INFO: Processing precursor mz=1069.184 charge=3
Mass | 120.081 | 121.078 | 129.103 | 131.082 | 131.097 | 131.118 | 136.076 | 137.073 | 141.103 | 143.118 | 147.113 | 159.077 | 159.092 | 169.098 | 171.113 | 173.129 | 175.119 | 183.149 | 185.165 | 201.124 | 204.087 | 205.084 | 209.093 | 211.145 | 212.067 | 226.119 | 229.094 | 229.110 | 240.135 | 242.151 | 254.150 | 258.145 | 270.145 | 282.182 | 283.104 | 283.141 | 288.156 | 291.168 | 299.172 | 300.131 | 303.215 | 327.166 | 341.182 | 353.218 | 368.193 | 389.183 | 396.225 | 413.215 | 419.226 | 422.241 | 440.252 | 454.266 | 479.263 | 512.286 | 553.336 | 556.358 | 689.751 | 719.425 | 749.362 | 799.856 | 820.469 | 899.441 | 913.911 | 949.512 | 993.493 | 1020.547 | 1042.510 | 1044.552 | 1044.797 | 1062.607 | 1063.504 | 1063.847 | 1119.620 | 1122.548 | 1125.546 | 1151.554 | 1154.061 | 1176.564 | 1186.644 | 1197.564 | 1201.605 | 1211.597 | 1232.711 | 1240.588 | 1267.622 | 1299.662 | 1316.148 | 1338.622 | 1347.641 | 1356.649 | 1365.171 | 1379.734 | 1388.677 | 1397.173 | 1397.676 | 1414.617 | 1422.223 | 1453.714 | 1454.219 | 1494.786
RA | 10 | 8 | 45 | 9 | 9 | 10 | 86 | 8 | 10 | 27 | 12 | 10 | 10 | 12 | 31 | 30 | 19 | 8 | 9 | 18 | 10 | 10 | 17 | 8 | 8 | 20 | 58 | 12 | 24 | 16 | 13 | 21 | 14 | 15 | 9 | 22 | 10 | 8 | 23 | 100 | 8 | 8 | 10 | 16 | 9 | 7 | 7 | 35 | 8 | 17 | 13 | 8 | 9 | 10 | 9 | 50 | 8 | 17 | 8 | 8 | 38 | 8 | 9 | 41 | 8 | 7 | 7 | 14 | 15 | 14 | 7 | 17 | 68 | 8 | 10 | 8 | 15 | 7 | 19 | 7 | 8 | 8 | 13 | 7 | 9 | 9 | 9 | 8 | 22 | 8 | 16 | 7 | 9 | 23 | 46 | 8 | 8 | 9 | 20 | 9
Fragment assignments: 175.12 y1; 303.22 y2; 556.36 y5; 719.43 y6; 820.47 y7; 949.51 y8; 1119.62 y10; 1232.71 y11; 1379.73 y12; 1125.55 y19++; 1154.06 y20++; 1267.62 y22++; 1347.64 y23++; 1397.17 y24++; 1453.71 y25++; 229.09 b2; 300.13 b3; 413.22 b4; 512.29 b5; 899.44 b8; 1240.59 b11; 799.86 b14++; 913.91 b16++; 1201.61 y21-H2O++; 1365.17 y24-CH4SO++; 212.07 b2-NH3; 283.10 b3-NH3; 1063.50 p-NH3+++; 143.12 int IG-CO; 171.11 int IG; 254.15 int PGV; 299.17 int NAI; 120.08 imm F; 136.08 imm Y; 1063.85 p-NH3+++ M+1; 1397.68 y24++ M+1; 1454.22 y25++ M+1
Peptide call: NNAIVC[Carbamidomethyl]NIGHFDNEIDM[Oxidation]LGLETYPGVKR
Assignment confidence: almost certain, 99%
Mods: carbamidomethylation on C6 and oxidation on M17
Precursor neutral mass: 3204.530 Da
Order not shown by the fragments: N7-I8, H10-F11, D12-E14, I15-D16, G19-L20, P24-V26

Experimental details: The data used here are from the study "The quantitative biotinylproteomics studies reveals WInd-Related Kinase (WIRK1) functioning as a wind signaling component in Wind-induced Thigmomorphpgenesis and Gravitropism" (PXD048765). Species sampled: Arabidopsis thaliana. Arabidopsis transgenic plants expressing TurboID alone or fused to MKK1 or MKK2 were grown with biotin and estradiol, given a short wind treatment, and analysed by proximity-labeling biotinylproteomics with 15N/14N metabolic labeling. The aim was to find proteins near MKK1 and MKK2 in wind force signaling. Sample details: material: aerial parts; treatment: wind 4 m/s for 5 min; genotype: MKK1-TurboID transgenic. Mass spectrometer used: Orbitrap Fusion Lumos.